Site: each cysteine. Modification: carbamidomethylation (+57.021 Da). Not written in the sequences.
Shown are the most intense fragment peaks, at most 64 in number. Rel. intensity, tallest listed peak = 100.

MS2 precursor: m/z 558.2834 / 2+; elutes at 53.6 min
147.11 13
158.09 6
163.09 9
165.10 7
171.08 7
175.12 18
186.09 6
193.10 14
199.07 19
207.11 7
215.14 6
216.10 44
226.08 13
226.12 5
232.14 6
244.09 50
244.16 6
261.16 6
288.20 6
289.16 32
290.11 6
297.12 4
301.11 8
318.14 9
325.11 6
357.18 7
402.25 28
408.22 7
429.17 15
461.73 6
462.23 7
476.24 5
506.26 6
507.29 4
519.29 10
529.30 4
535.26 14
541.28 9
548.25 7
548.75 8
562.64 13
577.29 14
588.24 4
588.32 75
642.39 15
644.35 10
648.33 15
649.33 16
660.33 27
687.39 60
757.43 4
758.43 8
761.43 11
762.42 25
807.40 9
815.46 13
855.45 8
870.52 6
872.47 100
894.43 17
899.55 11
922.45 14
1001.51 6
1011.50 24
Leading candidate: NQ[+0.9840]GQVWIGGR - 60%; alternatively N[+0.9840]QGQVWIGGR - 40%
Taxon: Homo sapiens
Annotated peaks (first sequence):
ion	m/z
y1-NH3	158.09
y1	175.12
int. GQ	186.09
a2	216.10
b2-H2O	226.08
y2	232.14
b2	244.09
y3	289.16
b3	301.11
y4	402.25
b4	429.17
y5	588.32
y6	687.39
y7	815.46
y8-NH3	855.45
y8	872.47
y9	1001.51

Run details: Source organism: Homo sapiens. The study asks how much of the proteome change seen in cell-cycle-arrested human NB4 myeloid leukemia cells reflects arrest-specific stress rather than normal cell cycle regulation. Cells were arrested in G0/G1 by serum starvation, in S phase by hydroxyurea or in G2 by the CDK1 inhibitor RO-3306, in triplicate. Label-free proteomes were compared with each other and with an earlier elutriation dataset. Sample details: strain: NB4; material: cells; medium: RPMI-1640; method: label-free nanoLC-MS/MS, Q Exactive, Top10 HCD. Precursor fragmentation: HCD.